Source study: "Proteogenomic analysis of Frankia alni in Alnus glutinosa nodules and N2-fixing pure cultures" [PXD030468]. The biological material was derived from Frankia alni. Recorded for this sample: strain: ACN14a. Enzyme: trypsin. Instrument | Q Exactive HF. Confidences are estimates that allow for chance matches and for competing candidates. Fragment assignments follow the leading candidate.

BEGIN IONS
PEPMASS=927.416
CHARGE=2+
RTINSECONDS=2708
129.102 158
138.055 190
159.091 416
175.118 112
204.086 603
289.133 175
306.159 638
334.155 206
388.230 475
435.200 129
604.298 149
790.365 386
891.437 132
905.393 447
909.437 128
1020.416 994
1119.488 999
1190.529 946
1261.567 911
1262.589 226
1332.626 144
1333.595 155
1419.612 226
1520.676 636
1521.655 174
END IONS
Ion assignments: y1 +R = 175.118, y4 +AAA = 388.230, y6 +TD = 604.298, y8 +GE = 790.365, y9 +D = 905.393, y10 +D = 1020.416, y11 +V = 1119.488, y12 +A = 1190.529, y13 +A = 1261.567, y14 +A = 1332.626, y15 +S = 1419.612, y16 +T = 1520.676, b2 +WF = 334.155, b3 +T = 435.200, a2 = 306.159, immonium W = 159.091
Best hit: WFTSAAAVDDGETDAAAR
How sure: 0.99
Protein match: Tetratrico peptide repeat group 5 domain-containing protein (FRAAL5190, Q0RFB6)
Position in protein: 197-214
Organism: Frankia alni
Measured neutral mass: 1852.817 Da